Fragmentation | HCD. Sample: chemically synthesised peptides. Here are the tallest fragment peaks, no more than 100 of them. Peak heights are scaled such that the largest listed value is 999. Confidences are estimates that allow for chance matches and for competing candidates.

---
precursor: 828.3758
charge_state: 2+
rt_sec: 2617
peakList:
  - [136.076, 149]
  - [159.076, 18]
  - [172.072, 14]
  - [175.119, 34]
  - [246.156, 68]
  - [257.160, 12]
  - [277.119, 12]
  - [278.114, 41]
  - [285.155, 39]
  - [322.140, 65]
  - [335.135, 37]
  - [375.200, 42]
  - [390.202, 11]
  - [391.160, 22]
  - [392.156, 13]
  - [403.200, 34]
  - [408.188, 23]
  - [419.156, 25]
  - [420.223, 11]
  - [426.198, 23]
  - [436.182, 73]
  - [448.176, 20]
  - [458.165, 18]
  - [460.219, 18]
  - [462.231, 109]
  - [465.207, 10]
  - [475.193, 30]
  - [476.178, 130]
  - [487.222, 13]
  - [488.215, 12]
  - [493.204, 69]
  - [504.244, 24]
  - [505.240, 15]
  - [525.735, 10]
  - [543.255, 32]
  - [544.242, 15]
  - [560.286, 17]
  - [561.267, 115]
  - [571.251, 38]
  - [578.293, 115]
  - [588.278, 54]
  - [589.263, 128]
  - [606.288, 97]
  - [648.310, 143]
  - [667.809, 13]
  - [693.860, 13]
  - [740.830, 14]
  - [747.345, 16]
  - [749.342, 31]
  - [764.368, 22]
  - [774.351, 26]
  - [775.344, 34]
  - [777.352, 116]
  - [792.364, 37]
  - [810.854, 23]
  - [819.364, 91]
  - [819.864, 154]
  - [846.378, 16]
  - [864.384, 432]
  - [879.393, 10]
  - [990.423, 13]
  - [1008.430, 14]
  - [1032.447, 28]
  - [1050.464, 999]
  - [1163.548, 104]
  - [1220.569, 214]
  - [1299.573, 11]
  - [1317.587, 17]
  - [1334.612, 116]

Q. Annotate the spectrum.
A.
y1 175.119
y2 246.156
y3 375.200
y4 462.231
y5 648.310
y6 777.352
y7 864.384
y8 1050.464
y8^2 525.735
y9 1163.548
y10 1220.569
y11 1334.612
y11^2 667.809
y12^2 749.342
b2 159.076
b3 322.140
b4 436.182
b5 493.204
b6 606.288
b7 792.364
b8 879.393
y7-H2O 846.378
y8-H2O 1032.447
y11-NH3 1317.587
y12-NH3^2 740.830
b4-NH3 419.156
b5-H2O 475.193
b5-NH3 476.178
b6-H2O 588.278
b6-NH3 589.263
b7-H2O 774.351
b7-NH3 775.344
b9-H2O 990.423
a4 408.188
a5 465.207
a6 578.293
a7 764.368
precursor-H2O^2 819.364
precursor-NH3^2 819.864
int NG 172.072
int YN 278.114
int NGI 285.155
int GYN 335.135
int GYNG 392.156
imm(Y) 136.076

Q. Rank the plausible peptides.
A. TGYNGIWSEWSEAR
ID confidence: 99%
Not ruled out: none

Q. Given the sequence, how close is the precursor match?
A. m/z calculated: 828.3761. Resulting error: -0.3 ppm.

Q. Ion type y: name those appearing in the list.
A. y1, y2, y3, y4, y5, y6, y7, y8, y9, y10, y11 and y12.

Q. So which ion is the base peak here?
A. The signal at m/z 1050.464 corresponds to y8, namely the last 8 residues (WSEWSEAR), charge 1+.

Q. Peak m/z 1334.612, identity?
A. The peak at m/z 1334.612 is assigned to y11, which represents the last 11 residues (NGIWSEWSEAR), charge 1+.